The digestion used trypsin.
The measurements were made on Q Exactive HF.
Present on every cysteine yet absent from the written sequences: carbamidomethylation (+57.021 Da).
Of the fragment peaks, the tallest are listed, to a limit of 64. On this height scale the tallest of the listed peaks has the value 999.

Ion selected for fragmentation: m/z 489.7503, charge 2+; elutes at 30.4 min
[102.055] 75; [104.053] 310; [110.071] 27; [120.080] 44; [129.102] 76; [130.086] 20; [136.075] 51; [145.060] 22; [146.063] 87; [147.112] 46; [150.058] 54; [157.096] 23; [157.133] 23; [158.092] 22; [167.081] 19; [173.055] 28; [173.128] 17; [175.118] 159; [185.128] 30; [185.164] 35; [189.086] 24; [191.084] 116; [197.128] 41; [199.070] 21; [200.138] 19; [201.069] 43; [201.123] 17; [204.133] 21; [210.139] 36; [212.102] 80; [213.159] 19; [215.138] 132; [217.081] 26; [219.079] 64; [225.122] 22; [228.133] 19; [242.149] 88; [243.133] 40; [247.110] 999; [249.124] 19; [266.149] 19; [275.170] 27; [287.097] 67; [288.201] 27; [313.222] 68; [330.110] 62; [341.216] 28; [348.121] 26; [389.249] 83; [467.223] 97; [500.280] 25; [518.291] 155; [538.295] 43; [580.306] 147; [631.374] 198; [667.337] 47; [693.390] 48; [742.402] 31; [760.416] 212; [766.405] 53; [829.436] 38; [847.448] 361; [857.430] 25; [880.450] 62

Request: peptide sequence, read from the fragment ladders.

Given a precursor m/z of 489.7503 and a charge of 2+, the neutral mass equals 977.486 Da.

y series read C-terminus first; origin at water plus a proton (19.018):
y1 175.118: +156.100 = R
y2 288.201: +113.083 = L/I
y3 389.249: +101.048 = T
y4 518.291: +129.042 = E
y5 631.374: +113.083 = L/I
y6 760.416: +129.042 = E
y7 847.448: +87.032 = S
Delta (MH+ - last y): 131.05 = M

b series read N-terminus first; origin at a proton (1.007):
b2 219.079: +218.072 = a gap that could be A + M(+15.99), or M + S
b3 348.121: +129.042 = E

This spectrum was matched to MSELETLR, which has a computed mass of 977.485 Da. Note that the steps do not separate L from I.

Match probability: 0.99
Identified fragments: 102.06 [imm(E)] | 104.05 [imm(M)] | 158.09 [y1-17] | 175.12 [y1] | 191.08 [a2] | 201.07 [b2-18] | 219.08 [b2] | 288.20 [y2] | 330.11 [b3-18] | 348.12 [b3] | 389.25 [y3] | 500.28 [y4-18] | 518.29 [y4] | 631.37 [y5] | 742.40 [y6-18] | 760.42 [y6] | 829.44 [y7-18] | 847.45 [y7]